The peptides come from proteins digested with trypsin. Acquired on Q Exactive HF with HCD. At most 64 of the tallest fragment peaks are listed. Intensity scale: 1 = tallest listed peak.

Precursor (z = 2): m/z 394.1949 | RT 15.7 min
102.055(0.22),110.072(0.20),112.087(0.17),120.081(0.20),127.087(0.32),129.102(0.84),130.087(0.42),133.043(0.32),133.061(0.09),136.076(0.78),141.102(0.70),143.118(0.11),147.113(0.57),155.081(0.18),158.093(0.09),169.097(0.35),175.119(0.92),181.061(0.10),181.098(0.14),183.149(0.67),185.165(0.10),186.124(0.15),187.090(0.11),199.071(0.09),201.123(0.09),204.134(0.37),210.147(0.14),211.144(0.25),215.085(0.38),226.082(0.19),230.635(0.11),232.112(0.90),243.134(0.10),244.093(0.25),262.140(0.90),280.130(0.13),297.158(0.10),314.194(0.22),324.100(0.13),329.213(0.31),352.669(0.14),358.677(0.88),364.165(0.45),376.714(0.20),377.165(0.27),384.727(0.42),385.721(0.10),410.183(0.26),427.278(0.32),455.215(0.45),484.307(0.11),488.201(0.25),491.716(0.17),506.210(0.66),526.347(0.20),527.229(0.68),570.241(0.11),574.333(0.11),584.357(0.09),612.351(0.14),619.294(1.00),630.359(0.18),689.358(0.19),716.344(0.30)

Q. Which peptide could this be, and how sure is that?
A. APIEDDK
ID confidence: almost certain

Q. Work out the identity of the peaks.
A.
102.055 → immonium E
129.102 → y1-H2O
130.087 → y1-NH3
141.102 → a2
147.113 → y1
169.097 → b2
262.140 → y2
358.677 → y6++
377.165 → y3
455.215 → internal-PIED
488.201 → y4-H2O
506.210 → y4
570.241 → internal-PIEDD
619.294 → y5
716.344 → y6

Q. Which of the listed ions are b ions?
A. b2.

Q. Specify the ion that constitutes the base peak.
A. The peak at m/z 619.294 is y5: the last 5 residues (IEDDK), charge 1+.